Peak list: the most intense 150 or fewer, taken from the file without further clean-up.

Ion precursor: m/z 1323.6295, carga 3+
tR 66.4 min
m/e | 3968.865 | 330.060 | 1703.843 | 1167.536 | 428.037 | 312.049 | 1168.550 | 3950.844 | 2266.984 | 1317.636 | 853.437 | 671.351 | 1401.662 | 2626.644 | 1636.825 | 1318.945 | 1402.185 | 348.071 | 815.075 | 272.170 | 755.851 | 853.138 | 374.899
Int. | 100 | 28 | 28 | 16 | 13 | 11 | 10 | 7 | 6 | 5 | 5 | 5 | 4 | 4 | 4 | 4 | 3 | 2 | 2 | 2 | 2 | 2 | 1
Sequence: YRENRPGYPAIAISDVSHLSC(cam)VSNDFGYEYVFSR - low, 60%; or something unlisted - low, 40%
Neutral mass: 3967.867 Da
Peaks accounted for:
m/z 3968.865: p
m/z 1703.843: b15
m/z 1167.536: y9
m/z 1317.636: p-H2O 3+
m/z 671.351: y5
m/z 1401.662: b25 2+

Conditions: Digestion enzyme: trypsin.